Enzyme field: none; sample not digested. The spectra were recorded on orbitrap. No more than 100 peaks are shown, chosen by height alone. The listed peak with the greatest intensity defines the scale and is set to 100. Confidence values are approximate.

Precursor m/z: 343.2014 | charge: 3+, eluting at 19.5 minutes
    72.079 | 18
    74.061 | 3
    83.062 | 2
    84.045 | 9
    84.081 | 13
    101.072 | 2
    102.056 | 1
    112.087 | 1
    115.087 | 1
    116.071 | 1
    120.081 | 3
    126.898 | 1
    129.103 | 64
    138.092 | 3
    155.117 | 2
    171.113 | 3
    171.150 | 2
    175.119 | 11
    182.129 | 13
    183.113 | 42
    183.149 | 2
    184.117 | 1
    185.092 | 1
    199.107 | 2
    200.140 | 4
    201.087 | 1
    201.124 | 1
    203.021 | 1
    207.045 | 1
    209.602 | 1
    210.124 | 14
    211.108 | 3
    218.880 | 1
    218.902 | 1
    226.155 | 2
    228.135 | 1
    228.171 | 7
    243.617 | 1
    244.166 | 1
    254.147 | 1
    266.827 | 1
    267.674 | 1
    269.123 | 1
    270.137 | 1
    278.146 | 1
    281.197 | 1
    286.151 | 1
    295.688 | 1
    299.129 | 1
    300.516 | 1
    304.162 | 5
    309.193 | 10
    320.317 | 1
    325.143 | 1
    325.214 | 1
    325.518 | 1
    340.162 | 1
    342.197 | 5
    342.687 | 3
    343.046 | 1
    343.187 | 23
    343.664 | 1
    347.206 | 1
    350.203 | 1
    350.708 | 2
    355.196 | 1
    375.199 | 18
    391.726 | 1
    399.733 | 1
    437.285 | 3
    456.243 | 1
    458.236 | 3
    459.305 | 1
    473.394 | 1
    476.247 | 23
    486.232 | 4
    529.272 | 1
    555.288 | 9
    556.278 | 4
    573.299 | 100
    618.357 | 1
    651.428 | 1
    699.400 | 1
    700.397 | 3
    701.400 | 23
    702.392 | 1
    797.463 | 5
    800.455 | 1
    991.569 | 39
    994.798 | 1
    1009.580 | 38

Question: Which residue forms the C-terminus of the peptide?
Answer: R (arginine).

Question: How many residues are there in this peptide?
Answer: Length: 9 residues.

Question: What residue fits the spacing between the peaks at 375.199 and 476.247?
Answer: Gap: 101.048 | Match: threonine (T) | Residue mass: 101.048

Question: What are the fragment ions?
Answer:
y(1) 175.119
y(2) 304.162
y(3) 375.199
y(4) 476.247
y(5) 573.299
y(6) 701.400
y(8)³⁺ 300.516
b(2) 228.135
y(2)-H2O 286.151
y(4)-H2O 458.236
y(5)-H2O 555.288
y(5)-NH3 556.278
y(5)-H2O²⁺ 278.146
y(7)-H2O²⁺ 391.726
b(2)-H2O 210.124
b(2)-NH3 211.108
b(3)-H2O 309.193
b(4)-H2O 437.285
b(5)-H2O²⁺ 267.674
a(1) 101.072
a(2) 200.140
PT-CO internal 171.113
PT internal 199.107
AE internal 201.087
KP internal 226.155
VK internal 228.171
immonium V 72.079
immonium T 74.061
immonium E-H2O 84.045
immonium K-NH3 84.081
immonium E 102.056
immonium R-NH3 112.087

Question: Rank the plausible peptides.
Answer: QVVKPTAER
Certainty: confident